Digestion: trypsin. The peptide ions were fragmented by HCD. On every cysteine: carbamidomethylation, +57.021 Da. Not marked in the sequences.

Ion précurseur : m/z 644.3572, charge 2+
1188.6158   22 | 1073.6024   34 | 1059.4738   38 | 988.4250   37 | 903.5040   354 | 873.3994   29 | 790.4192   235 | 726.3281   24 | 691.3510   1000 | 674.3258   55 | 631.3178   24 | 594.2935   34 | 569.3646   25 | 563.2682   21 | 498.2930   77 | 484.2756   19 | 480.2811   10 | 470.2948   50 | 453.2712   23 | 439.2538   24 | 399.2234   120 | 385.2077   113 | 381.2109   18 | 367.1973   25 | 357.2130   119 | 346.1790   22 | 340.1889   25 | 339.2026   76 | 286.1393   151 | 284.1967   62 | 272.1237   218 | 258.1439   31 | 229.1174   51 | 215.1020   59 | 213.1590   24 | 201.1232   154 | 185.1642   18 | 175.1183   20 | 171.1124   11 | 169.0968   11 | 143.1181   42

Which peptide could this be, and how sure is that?
VDGILVPGGFGTR - confident, 99%

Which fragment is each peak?
| m/z | ion |
|---|---|
| 175.1183 | y1 |
| 594.2935 | y6 |
| 691.3510 | y7 |
| 346.1790 | y7²⁺ |
| 790.4192 | y8 |
| 903.5040 | y9 |
| 1073.6024 | y11 |
| 215.1020 | b2 |
| 272.1237 | b3 |
| 385.2077 | b4 |
| 498.2930 | b5 |
| 674.3258 | y7-NH3 |
| 367.1973 | b4-H2O |
| 480.2811 | b5-H2O |
| 357.2130 | a4 |
| 470.2948 | a5 |
| 143.1181 | int. GI-CO |
| 171.1124 | int. GI |
| 185.1642 | int. LV-CO |
| 213.1590 | int. LV |
| 284.1967 | int. GIL |
| 286.1393 | int. DGI |
| 399.2234 | int. DGIL |

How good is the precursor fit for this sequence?
Error in ppm: +1.2 (calculated m/z 644.3564).

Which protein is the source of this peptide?
CTP synthase (pyrG, Q6MPP0, Bdellovibrio bacteriovorus), residues 345 to 357.

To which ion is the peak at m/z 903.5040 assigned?
The ion y9 accounts for m/z 903.5040: the last 9 residues (LVPGGFGTR), charge 1+.